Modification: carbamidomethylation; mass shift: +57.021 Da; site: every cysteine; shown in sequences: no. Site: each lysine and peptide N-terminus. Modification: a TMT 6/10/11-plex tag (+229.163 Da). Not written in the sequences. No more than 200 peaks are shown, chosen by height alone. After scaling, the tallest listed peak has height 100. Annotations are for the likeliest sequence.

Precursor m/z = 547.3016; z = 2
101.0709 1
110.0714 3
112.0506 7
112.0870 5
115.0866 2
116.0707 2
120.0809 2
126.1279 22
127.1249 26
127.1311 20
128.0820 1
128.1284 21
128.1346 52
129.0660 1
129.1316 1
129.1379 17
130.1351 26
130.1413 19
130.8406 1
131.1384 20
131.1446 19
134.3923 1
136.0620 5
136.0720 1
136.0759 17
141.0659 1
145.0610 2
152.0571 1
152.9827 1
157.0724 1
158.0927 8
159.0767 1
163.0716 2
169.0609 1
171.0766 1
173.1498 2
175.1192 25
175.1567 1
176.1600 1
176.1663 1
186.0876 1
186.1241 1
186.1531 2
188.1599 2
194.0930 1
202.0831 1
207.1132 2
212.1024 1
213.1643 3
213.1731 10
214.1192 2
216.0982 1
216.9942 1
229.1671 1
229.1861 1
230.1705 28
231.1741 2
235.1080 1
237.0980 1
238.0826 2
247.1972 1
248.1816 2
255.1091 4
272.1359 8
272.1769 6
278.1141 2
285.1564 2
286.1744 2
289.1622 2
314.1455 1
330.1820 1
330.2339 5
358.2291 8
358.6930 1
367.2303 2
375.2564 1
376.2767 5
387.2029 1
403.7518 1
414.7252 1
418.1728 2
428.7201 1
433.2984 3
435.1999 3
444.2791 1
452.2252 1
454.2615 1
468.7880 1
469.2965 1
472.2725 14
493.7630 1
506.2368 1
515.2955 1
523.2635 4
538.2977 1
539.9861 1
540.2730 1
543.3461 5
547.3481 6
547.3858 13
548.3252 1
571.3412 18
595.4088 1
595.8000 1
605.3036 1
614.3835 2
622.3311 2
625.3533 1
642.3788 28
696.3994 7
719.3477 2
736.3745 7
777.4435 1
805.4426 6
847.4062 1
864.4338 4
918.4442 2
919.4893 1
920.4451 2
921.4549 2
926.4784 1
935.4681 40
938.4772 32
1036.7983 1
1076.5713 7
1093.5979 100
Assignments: 175.12: y1, 289.16: y2, 452.23: y3, 523.26: y4, 622.33: y5, 736.37: y6, 358.23: b1, 472.27: b2, 571.34: b3, 642.38: b4, 805.44: b5, 919.49: b6, 158.09: y1-NH3, 272.14: y2-NH3, 435.20: y3-NH3, 506.24: y4-NH3, 605.30: y5-NH3, 719.35: y6-NH3, 454.26: b2-H2O, 625.35: b4-NH3, 330.23: a1, 444.28: a2, 543.35: a3, 614.38: a4, 777.44: a5, 538.30: precursor-H2O²⁺, 1093.60: precursor, 285.16: int. NVA, 101.07: immonium Q, 112.09: immonium R-NH3, 136.08: immonium Y, 230.17: cleaved tag, 126.13: reporter, 127.12: reporter, 127.13: reporter, 128.13: reporter, 128.13: reporter, 129.13: reporter, 129.14: reporter, 130.14: reporter, 130.14: reporter, 131.14: reporter, 131.14: reporter, 231.17: cleaved tag isotope
Sequences that fit:
1. QNVAYNR: firm, 99%
PTMs: only the fixed ones
Formula: C44[13C]4H77N14[15N]O14
Calculated monoisotopic mass: 1092.5879 Da
Mass error: +0.7 ppm
Matched intensity: 70%
Bond coverage: 6 of 6
Organism: Homo sapiens
Precursor neutral mass: 1092.589 Da
Residues whose order the peaks leave open: none

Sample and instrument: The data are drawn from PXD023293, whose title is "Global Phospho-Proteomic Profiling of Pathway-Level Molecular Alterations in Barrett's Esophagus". In terms of species, the sample is from Homo sapiens. Sample details: material: esophageal biopsy; multiplexed: Barrett's esophagus, paired adjacent normal and non-Barrett's control biopsies. The sample was digested using trypsin. MS/MS acquired on Q Exactive HF-X. Processing: isotope clusters collapsed and converted to charge 1; other peaks left as measured.